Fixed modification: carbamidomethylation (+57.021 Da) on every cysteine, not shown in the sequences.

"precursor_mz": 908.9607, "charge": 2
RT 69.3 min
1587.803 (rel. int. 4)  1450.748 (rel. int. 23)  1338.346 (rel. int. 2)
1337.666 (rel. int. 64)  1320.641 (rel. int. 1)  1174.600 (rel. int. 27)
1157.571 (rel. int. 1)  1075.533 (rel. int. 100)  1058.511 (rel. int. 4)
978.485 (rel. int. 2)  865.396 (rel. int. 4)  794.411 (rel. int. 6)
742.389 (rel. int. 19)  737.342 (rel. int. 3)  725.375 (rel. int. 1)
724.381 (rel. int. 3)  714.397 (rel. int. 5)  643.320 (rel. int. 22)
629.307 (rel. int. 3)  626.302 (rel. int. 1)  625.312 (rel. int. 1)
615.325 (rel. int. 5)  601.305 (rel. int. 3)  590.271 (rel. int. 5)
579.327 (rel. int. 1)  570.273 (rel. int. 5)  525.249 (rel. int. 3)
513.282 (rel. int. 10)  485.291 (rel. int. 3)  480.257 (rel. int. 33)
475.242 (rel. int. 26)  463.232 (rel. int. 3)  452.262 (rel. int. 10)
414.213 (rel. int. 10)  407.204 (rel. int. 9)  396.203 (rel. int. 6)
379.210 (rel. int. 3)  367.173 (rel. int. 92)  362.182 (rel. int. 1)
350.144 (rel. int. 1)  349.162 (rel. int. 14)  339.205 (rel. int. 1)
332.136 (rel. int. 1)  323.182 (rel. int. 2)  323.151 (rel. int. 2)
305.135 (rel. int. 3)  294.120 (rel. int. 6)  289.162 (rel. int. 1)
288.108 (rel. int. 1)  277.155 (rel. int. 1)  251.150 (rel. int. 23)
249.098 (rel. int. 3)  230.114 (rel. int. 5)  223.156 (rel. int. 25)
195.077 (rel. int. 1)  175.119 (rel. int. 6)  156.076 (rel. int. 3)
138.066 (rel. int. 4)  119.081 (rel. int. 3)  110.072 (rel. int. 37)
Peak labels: 175.119 y1 +R, 289.162 y2 +N, 475.242 y3 +W, 590.271 y4 +D, 737.342 y5 +F, 865.396 y6 +Q, 978.485 y7 +L, 1075.533 y8 +P, 1174.600 y9 +V, 1337.666 y10 +Y, 1450.748 y11 +I, 1587.803 y12 +H, 794.411 y12 2+, 230.114 b2 +TQ, 367.173 b3 +H, 480.257 b4 +I, 643.320 b5 +Y, 742.389 b6 +V, 1058.511 y8-NH3, 1157.571 y9-NH3, 1320.641 y10-NH3, 349.162 b3-H2O, 350.144 b3-NH3, 463.232 b4-NH3, 625.312 b5-H2O, 724.381 b6-H2O, 452.262 a4, 615.325 a5, 714.397 a6, 223.156 internal HI-CO, 251.150 internal HI, 277.155 internal IY, 339.205 internal PLQ, 379.210 internal QHI, 414.213 internal HIY, 513.282 internal HIYV, 110.072 imm(H)
Candidate: TQHIYVPLQFDWNR [near certain, 99%]
Modifications: none | Error: +0.7 ppm | Cleavages seen: 12 of 13 | Residues whose order the peaks leave open: T1-Q2

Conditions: The sample: organism: Medusavirus; material: purified virus particles; extract: whole virion proteins, tryptic digest; genome: AP018495. For digestion, trypsin was used. MS used: Q Exactive Plus.